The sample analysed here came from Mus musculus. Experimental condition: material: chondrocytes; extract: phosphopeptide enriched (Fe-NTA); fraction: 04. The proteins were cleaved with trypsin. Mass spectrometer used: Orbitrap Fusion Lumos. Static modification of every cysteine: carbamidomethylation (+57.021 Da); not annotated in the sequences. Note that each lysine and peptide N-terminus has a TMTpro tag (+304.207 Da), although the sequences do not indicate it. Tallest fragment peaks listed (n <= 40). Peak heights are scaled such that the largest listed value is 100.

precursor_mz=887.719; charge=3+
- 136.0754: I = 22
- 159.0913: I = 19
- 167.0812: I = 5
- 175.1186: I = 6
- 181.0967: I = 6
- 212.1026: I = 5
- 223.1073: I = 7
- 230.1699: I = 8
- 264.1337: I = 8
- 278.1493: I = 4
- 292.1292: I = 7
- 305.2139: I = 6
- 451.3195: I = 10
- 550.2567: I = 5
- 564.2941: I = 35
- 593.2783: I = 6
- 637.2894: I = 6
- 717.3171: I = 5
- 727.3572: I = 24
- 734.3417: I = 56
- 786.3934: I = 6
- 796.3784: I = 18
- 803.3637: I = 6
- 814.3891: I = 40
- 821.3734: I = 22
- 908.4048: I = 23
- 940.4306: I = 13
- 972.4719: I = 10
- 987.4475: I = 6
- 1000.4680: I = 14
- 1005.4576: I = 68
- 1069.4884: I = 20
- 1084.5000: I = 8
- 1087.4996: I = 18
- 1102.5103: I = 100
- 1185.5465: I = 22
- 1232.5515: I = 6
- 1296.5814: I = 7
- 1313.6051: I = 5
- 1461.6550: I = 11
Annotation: 175.1186 (y1); 550.2567 (y5); 637.2894 (y6); 734.3417 (y7); 821.3734 (y8); 908.4048 (y9); 1005.4576 (y10); 1102.5103 (y11); 564.2941 (b3); 727.3572 (b4); 814.3891 (b5); 1000.4680 (b6); 1087.4996 (b7); 717.3171 (y7-NH3); 803.3637 (y8-H2O); 987.4475 (y10-H2O); 1084.5000 (y11-H2O); 1185.5465 (y12-H3PO4); 593.2783 (y12-H3PO4(2+)); 1313.6051 (y13-H3PO4); 796.3784 (b5-H2O); 1069.4884 (b7-H2O); 1232.5515 (b8-H2O); 1461.6550 (b10-H3PO4); 786.3934 (a5); 972.4719 (a6); 264.1337 (int. YQ-CO); 292.1292 (int. YQ); 136.0754 (immonium Y); 159.0913 (immonium W); 305.2139 (whole tag)
Candidate: GSDYSWSYQT[Phospho]PPSSPSSSNSR [0.99]
Theoretical neutral mass: 2660.1353 Da
Cleavages seen: 13 of 20
From protein: Protein MTSS 2 (Mtss2, Q6P9S0)
Residues: 248-268
Observed mass: 2660.135 Da